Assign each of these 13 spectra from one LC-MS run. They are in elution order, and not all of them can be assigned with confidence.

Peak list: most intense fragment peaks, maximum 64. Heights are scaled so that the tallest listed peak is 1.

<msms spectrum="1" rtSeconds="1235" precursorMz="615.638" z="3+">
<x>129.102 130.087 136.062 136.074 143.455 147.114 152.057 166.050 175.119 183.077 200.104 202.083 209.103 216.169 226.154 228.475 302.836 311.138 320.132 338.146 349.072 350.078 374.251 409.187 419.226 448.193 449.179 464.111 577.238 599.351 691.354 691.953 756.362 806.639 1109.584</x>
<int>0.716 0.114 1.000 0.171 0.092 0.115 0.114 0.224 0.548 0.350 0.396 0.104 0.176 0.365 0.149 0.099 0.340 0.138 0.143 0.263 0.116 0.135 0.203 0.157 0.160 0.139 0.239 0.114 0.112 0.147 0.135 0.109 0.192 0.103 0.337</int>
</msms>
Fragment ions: y(1) 147.114; y(4) 419.226; y(7) 756.362; y(10) 1109.584; b(2) 200.104; y(1)-18 129.102; y(1)-17 130.087; b(2)-17 183.077; b(3)-17 311.138; AEH internal 338.146; AEHA internal 409.187; PKQEAH internal 691.354
What it could be:
#1 AQQAEHAPKQEAHQGSK | probable, 90%

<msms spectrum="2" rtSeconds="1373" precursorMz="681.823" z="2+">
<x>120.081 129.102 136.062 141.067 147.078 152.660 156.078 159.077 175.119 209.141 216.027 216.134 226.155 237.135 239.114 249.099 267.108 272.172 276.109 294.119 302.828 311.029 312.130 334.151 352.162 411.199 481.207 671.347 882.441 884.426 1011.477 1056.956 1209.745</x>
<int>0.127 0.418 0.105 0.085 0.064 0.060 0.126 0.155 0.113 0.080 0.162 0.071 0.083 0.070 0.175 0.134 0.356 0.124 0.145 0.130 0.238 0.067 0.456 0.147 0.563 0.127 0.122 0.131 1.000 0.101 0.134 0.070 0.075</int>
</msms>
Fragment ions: y(1) 175.119; y(2) 272.172; y(6) 671.347; y(8) 882.441; y(9) 1011.477; b(3) 352.162; b(4) 481.207; b(3)-18 334.151
What it could be:
#1 DVHEPNPSQSPR | probable, 90%

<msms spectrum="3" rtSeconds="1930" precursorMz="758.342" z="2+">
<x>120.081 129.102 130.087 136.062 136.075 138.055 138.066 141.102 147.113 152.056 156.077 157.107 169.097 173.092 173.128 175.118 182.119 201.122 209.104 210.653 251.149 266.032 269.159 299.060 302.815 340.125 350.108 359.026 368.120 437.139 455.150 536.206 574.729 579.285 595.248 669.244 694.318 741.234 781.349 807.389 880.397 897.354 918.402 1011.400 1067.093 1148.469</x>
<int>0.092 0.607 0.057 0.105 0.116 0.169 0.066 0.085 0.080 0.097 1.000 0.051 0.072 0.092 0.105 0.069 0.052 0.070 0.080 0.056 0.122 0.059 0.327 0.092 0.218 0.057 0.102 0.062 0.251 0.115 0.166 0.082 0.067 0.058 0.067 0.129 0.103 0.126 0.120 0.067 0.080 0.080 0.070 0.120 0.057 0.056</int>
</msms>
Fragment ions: y(1) 156.077; y(2) 269.159; b(3) 368.120; b(4) 455.150; b(6) 669.244; b(8) 897.354; b(9) 1011.400; b(10) 1148.469; b(10)^2+ 574.729; y(1)-18 138.066; y(2)-18 251.149; b(3)-18 350.108; b(4)-18 437.139; b(5)-18 536.206; a(3) 340.125
What it could be:
#1 DDHSVDVENHVIH | confident, 99%

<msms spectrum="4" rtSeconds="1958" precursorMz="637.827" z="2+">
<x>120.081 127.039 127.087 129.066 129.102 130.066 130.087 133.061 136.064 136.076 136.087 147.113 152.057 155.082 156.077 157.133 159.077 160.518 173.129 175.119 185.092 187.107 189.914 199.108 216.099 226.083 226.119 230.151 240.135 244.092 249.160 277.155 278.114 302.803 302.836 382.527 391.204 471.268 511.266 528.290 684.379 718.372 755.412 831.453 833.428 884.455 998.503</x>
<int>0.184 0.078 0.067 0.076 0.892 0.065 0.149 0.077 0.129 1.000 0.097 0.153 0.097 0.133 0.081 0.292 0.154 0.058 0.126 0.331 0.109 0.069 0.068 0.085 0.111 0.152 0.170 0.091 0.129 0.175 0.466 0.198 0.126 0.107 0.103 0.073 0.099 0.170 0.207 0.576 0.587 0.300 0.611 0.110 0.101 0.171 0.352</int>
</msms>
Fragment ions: y(1) 175.119; y(4) 471.268; y(5) 528.290; y(7) 684.379; y(8) 755.412; y(9) 884.455; y(10) 998.503; b(2) 277.155; y(5)-17 511.266; a(2) 249.160; GP-28 internal 127.087; AG internal 129.066; GP internal 155.082; NE-28 internal 216.099; NE-18 internal 226.083; PQ internal 226.119; NE internal 244.092; YN internal 278.114; immonium Y 136.076
What it could be:
#1 LYNEAGVGPQAR | confident, 99%

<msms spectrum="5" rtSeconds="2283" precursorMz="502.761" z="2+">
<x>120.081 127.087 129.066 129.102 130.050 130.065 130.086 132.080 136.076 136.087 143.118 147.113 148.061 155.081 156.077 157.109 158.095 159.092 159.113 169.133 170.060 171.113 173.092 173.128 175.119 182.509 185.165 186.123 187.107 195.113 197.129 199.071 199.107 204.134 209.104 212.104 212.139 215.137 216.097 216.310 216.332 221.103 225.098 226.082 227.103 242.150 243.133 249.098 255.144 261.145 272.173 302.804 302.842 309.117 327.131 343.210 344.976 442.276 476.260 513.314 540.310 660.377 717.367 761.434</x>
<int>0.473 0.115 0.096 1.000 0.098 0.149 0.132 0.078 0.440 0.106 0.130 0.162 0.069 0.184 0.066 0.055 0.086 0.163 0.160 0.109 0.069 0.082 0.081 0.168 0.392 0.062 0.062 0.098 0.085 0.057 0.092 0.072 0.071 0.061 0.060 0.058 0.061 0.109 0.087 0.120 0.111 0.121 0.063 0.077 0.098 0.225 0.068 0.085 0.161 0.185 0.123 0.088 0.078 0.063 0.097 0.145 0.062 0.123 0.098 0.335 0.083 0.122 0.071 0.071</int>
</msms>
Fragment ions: y(1) 175.119; y(2) 272.173; y(3) 343.210; y(4) 442.276; y(5) 513.314; y(6) 660.377; y(7) 761.434; y(1)-18 157.109; y(1)-17 158.095; y(2)-17 255.144; b(2)-18 226.082; b(3)-18 327.131; a(2) 216.097; AVA internal 242.150; immonium F 120.081
What it could be:
#1 ENTFAVAPR | confident, 99%

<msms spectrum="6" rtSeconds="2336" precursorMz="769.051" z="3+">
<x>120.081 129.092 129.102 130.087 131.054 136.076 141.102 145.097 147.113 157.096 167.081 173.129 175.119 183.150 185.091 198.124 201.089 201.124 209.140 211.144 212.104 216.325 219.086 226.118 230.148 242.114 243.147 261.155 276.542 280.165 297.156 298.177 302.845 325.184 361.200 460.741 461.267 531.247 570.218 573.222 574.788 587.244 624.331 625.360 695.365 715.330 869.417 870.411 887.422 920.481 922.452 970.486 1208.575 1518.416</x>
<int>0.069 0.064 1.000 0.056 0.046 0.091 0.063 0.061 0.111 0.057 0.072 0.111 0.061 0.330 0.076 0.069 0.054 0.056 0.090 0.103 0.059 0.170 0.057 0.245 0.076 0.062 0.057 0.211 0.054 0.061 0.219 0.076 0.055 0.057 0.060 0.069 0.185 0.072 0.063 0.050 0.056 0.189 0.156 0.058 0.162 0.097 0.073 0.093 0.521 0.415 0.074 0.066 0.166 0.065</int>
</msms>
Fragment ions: y(1) 147.113; y(2) 261.155; y(4) 461.267; y(5) 624.331; y(6) 695.365; y(8) 920.481; y(8)^2+ 460.741; y(11) 1208.575; b(10) 887.422; y(1)-18 129.102; y(1)-17 130.087; b(10)-18 869.417; a(2) 145.097; PSG internal 242.114; PIS-18 internal 280.165; PQA internal 297.156; PIS internal 298.177; NPI internal 325.184; immonium Y 136.076
What it could be:
#1 ATKPSGSSGNPISSNPQAYSINK | probable, 90%

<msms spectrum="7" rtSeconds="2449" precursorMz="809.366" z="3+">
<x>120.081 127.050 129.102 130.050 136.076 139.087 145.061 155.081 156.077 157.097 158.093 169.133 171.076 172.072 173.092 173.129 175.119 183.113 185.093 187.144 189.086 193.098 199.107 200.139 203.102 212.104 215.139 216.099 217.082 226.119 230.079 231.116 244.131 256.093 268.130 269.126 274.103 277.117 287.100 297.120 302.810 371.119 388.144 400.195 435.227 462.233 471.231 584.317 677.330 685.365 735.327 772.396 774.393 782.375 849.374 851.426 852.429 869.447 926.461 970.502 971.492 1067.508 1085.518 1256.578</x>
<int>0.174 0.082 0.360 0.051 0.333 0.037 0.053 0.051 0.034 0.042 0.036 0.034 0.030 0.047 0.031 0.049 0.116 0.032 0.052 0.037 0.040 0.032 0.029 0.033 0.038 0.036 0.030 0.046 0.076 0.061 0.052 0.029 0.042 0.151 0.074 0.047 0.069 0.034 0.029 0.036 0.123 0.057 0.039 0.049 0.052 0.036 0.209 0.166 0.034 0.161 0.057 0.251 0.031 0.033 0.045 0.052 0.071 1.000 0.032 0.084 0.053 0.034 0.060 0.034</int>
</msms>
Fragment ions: y(1) 175.119; y(4) 400.195; y(5) 471.231; y(6) 584.317; y(7) 685.365; y(8) 772.396; y(9) 869.447; y(9)^2+ 435.227; y(10) 970.502; y(11) 1085.518; y(13) 1256.578; b(2) 145.061; b(3) 274.103; b(7) 735.327; b(8) 849.374; y(1)-17 158.093; y(9)-18 851.426; y(9)-17 852.429; y(11)-18 1067.508; b(2)-18 127.050; b(3)-18 256.093; PS-28 internal 157.097; ST-18 internal 171.076; GN internal 172.072; PS internal 185.093; TL-28 internal 187.144; ST internal 189.086; TP internal 199.107; AK internal 200.139; TL internal 215.139; NT internal 216.099; SE internal 217.082; DN internal 230.079; KD internal 244.131; EF internal 277.117; GND internal 287.100; AN[Ammonia-loss]GA internal 297.120; DNTG internal 388.144; FAKD internal 462.233; immonium F 120.081; immonium Y 136.076
What it could be:
#1 GSEFAKDNTGYGNDTPSTLAN[Ammonia-loss]GAR | likely, 70%
#2 other | unlikely, 30%

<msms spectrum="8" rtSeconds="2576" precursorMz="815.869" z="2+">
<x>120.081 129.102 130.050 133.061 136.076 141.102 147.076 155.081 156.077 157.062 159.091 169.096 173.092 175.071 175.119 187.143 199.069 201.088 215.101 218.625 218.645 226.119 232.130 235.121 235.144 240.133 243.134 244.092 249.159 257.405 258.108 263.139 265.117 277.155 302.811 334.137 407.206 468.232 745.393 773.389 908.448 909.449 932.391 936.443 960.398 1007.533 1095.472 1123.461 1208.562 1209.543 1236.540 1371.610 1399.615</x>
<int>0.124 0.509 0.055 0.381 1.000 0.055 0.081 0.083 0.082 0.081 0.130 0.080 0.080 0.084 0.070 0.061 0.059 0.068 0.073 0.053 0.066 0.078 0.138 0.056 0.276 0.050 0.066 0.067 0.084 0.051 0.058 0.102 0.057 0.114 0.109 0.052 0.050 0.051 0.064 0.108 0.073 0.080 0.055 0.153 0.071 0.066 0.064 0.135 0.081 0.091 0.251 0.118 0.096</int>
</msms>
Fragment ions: y(1) 133.061; y(2) 232.130; b(2) 175.071; b(9) 960.398; b(10) 1123.461; b(11) 1236.540; b(12) 1399.615; y(2)-17 215.101; b(2)-18 157.062; b(3)-18 244.092; a(2) 147.076; a(10) 1095.472; a(12) 1371.610; PERNYL internal 773.389; immonium Y 136.076
What it could be:
#1 SSSSDPERNYLYVN | probable, 85%
#2 other | unlikely, 15%

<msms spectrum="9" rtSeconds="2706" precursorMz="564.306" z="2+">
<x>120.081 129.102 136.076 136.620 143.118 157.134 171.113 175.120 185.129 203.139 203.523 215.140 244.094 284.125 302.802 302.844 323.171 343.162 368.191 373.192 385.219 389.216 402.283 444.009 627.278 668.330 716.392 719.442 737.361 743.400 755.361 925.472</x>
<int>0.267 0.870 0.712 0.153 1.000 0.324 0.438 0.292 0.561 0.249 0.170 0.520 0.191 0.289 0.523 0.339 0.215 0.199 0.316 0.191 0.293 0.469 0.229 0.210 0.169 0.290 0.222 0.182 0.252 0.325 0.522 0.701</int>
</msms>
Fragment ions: y(2) 203.139; y(8) 743.400; b(4) 385.219; b(7) 668.330; b(8) 755.361; b(10) 925.472; y(2)-18 185.129; b(4)-17 368.191; b(8)-18 737.361; PAD internal 284.125
What it could be:
#1 KAANPADSLGLA | probable, 85%
#2 other | unlikely, 15%

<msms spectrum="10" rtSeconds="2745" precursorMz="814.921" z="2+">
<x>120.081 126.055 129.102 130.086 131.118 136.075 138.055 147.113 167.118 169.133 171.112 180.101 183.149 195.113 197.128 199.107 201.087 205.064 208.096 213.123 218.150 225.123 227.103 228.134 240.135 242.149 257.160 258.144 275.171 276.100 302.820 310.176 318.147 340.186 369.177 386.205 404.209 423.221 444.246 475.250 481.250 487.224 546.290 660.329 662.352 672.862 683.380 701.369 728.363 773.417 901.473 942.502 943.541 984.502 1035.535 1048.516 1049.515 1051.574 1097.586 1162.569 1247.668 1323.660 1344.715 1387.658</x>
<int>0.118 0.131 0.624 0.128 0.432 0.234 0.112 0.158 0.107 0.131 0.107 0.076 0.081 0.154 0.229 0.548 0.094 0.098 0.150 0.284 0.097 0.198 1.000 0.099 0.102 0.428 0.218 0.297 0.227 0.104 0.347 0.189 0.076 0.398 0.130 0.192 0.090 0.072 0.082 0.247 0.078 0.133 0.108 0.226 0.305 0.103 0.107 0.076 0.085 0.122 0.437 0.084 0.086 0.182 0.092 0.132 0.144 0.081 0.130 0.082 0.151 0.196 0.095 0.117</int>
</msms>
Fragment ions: y(1) 147.113; y(2) 275.171; y(3) 404.209; y(4) 475.250; y(5) 546.290; y(6) 660.329; y(7) 773.417; y(9) 901.473; y(10) 1048.516; b(2) 242.149; b(6) 728.363; y(1)-18 129.102; y(1)-17 130.086; y(2)-18 257.160; y(2)-17 258.144; y(3)-18 386.205; b(2)-17 225.123; M[Oxidation]GA internal 276.100; IM[Oxidation]G internal 318.147; PEI internal 340.186; PEIM[Oxidation] internal 487.224; y(10) iso1 1049.515
What it could be:
#1 LQPEIM[Oxidation]GALNAAEQK | confident, 99%

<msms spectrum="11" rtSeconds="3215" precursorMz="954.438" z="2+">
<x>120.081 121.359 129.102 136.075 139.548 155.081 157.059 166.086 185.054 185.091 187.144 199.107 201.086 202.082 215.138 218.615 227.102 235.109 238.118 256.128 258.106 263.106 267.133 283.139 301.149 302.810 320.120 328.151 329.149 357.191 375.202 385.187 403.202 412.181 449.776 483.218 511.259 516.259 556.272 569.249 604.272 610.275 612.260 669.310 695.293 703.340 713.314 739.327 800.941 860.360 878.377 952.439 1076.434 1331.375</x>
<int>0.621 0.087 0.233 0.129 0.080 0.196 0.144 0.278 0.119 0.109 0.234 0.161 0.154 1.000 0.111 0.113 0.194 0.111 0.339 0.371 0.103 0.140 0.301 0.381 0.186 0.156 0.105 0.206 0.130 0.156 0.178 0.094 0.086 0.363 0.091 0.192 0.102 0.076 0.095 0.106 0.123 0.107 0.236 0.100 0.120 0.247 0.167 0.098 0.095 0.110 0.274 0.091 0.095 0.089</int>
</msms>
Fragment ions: y(1) 166.086; y(2) 267.133; b(2) 202.082; b(3) 301.149; b(6) 556.272; b(7) 703.340; b(2)-17 185.054; b(3)-18 283.139; PGT-18 internal 238.118; PGT internal 256.128; PET internal 328.151; PGQE internal 412.181; PGQEA internal 483.218; PGQEAE internal 612.260; immonium F 120.081
What it could be:
#1 SNVPGTFPETPGQEAETF | probable, 90%

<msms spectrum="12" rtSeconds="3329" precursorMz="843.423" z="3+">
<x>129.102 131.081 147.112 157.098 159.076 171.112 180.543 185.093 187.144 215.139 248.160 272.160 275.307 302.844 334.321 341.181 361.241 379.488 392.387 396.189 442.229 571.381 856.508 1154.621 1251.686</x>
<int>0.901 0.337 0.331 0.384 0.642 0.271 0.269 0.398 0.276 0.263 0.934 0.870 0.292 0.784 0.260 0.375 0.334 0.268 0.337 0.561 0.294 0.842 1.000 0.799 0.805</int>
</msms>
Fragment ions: y(1) 147.112; y(2) 248.160; y(3) 361.241; y(5) 571.381; y(8) 856.508; y(11) 1154.621; y(12) 1251.686; b(2) 159.076; b(3) 272.160; y(1)-18 129.102; a(2) 131.081; SP internal 185.093; LT-28 internal 187.144; LT internal 215.139
What it could be:
#1 SALASLDDNMATSPPSNPTSPLLTK | probable, 90%

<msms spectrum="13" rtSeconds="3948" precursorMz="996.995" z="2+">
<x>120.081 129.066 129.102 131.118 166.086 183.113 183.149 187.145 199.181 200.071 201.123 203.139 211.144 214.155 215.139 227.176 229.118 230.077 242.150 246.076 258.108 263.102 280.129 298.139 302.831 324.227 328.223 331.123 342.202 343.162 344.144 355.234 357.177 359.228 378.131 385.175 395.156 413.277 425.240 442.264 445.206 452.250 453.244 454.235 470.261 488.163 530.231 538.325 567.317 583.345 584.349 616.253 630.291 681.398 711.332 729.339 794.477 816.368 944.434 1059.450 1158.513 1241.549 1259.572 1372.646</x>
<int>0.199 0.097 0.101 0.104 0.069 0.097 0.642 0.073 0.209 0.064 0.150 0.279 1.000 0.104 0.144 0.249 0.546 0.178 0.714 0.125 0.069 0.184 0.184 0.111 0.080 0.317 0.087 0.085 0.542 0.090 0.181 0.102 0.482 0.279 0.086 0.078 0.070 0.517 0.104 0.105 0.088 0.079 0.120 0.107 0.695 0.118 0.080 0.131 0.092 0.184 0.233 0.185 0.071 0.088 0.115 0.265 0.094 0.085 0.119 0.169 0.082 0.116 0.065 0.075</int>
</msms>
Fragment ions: y(1) 166.086; y(2) 280.129; y(3) 395.156; b(2) 129.066; b(3) 258.108; b(5) 488.163; b(6) 616.253; b(7) 729.339; b(8) 816.368; b(9) 944.434; b(10) 1059.450; b(10)^2+ 530.231; b(11) 1158.513; b(12) 1259.572; b(12)^2+ 630.291; b(13) 1372.646; y(2)-17 263.102; y(3)-17 378.131; b(7)-18 711.332; b(12)-18 1241.549; TLI internal 328.223; SQD internal 331.123; ILD internal 342.202; QDV internal 343.162; immonium F 120.081
What it could be:
#1 AGEDDKLSQDVTLILDNF | confident, 99%

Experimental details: Trypsin shaving of the conidial surface of four Aspergillus species (A. fumigatus, A. fischeri, A. oerlinghausenensis, A. lentulus) in resting and swollen (4 h germinated) conidia. The aim is to find surface proteins unique to A. fumigatus. Three biological replicates per species. The sample: material: conidial surface peptides (trypsin shaving); medium: potato dextrose agar. For digestion, trypsin was used. Instrument of acquisition: Q Exactive HF.